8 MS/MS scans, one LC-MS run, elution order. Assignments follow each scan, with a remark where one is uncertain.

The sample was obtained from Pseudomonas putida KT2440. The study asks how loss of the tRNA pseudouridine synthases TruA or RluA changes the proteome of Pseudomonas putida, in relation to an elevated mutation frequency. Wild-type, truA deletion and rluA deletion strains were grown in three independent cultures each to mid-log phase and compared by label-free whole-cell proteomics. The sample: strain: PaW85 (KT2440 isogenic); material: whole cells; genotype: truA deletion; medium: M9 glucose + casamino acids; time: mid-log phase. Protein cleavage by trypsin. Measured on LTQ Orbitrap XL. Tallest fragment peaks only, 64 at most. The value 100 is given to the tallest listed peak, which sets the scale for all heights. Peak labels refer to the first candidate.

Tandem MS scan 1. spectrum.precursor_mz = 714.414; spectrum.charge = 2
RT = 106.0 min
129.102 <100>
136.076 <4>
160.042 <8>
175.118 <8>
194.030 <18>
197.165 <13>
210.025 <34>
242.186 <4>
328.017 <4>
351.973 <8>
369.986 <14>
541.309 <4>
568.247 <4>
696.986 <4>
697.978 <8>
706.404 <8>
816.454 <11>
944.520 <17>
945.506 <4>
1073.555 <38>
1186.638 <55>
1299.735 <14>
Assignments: y1 = 175.118, b2 = 242.186, y7 = 816.454, y8 = 944.520, y9 = 1073.555, y10 = 1186.638
Putative peptide: KLLEQNAELLTR
Estimated probability: 0.99
Formula: C62H110N18O20
Organism: Pseudomonas putida

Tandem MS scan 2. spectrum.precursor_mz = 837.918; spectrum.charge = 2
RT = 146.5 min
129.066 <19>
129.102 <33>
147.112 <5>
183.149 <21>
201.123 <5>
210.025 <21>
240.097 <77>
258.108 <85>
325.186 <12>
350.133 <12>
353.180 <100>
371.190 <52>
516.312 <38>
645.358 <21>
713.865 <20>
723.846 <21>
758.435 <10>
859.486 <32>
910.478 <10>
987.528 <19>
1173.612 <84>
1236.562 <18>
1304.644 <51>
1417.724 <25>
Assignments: y1-H2O = 129.102, y1 = 147.112, y2-NH3 = 201.123, b2-H2O = 240.097, b2 = 258.108, b3-H2O = 353.180, b3 = 371.190, y5 = 516.312, y6 = 645.358, y7 = 758.435, y8 = 859.486, y11 = 1173.612, y12 = 1304.644, y13 = 1417.724
Putative peptide: EQLMGEQTLEGLQAK
Estimated probability: 0.99
Formula: C70H119N19O26S
Organism: Pseudomonas putida

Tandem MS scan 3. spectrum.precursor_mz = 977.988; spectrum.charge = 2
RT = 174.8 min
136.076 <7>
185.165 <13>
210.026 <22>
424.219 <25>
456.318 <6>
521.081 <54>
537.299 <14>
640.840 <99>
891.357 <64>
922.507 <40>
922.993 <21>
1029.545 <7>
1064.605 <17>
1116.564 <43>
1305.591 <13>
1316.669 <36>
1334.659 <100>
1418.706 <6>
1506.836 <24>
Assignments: immonium Y = 136.076, y4 = 424.219, y5 = 537.299, b8 = 891.357, y10 = 1064.605, b12 = 1305.591
Putative peptide: RSDGSLC(cam)DPGFIIIGYGK
Estimated probability: 0.45
Also possible: RSDGSLC(cam)DPGFIILGYGK (confidence 0.15)
Mass alone cannot separate the I and L versions.

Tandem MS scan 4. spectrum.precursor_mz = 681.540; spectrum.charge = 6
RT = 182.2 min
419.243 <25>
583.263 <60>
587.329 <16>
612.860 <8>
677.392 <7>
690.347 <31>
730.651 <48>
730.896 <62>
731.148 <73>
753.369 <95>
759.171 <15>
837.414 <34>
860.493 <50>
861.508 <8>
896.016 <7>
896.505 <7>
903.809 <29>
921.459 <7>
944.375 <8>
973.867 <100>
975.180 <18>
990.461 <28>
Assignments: y3 = 419.243, b6 = 583.263, y5 = 587.329, y11++ = 612.860, y12++ = 677.392, b8 = 753.369, y16++ = 860.493, y17++ = 896.016, y25+++ = 903.809, b10-H2O = 921.459, y27+++ = 973.867
Putative peptide: HMVASGLGVSILPLSAVHSHHYAPGVIEVRPLTAPAPFR
Estimated probability: 0.90
Formula: C187H295N53O48S
Organism: Pseudomonas putida

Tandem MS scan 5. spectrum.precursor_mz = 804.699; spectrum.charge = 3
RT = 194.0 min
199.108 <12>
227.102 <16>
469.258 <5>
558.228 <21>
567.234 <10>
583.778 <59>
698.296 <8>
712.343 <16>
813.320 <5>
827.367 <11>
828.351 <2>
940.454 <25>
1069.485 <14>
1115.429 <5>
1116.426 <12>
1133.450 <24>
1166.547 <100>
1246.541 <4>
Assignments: int PE-CO = 199.108, int PE = 227.102, y3 = 469.258, b10-H2O++ = 558.228, b10++ = 567.234, y9++ = 583.778, b6-NH3 = 698.296, y5 = 712.343, b7-NH3 = 813.320, y6 = 827.367, y7 = 940.454, y8 = 1069.485, b10-NH3 = 1116.426, b10 = 1133.450, y9 = 1166.547, b11 = 1246.541
Putative peptide: QDDKDIDTSDIPELDQDFFR
Estimated probability: 0.90
Formula: C103H154N26O41
Organism: Pseudomonas putida

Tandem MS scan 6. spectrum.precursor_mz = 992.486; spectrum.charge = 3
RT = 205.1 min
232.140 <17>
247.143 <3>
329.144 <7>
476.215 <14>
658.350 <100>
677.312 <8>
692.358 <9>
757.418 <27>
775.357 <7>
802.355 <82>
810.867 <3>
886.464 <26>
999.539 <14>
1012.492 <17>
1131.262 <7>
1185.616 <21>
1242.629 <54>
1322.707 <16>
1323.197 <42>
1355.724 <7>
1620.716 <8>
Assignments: y2 = 232.140, y6 = 658.350, int PISYTD = 677.312, y7 = 757.418, b13++ = 775.357, b6 = 802.355, b14++ = 810.867, y8 = 886.464, y9 = 999.539, b8 = 1012.492, y11 = 1185.616, y12 = 1242.629, y13 = 1355.724, b14 = 1620.716
Putative peptide: HLYC(cam)EVPISYTDAALGGELEVPTLDGR
Estimated probability: 0.90
Formula: C131H203N33O44S
Organism: Pseudomonas putida

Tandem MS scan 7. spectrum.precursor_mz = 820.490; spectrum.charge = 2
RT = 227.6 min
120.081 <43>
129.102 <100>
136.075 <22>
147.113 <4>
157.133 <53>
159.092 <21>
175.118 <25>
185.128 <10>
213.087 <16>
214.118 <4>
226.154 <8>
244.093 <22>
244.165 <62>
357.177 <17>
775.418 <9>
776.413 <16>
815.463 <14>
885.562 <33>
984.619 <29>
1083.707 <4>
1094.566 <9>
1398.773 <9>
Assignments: y1 = 175.118, y8 = 885.562, y9 = 984.619, y10 = 1083.707, y13 = 1398.773
Putative peptide: KLDAEVVGLVLQSIR
Estimated probability: 0.90
Formula: C73H130N20O22
Organism: Pseudomonas putida

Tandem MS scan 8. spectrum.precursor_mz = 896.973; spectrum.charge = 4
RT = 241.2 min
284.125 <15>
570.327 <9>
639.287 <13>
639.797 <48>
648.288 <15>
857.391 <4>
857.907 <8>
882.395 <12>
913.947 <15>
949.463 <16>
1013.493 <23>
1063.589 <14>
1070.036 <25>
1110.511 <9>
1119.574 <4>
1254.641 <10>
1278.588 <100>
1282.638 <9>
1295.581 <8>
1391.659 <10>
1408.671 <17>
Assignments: y16++ = 857.391, y17++ = 913.947, y18++ = 949.463, y19++ = 1013.493, y20++ = 1070.036, y21++ = 1119.574, y25++ = 1282.638, y13-NH3 = 1391.659, y13 = 1408.671
Putative peptide: VIKPGPVQMAGPTAVLQALSMSGGLDKFADESEIK
Estimated probability: 0.60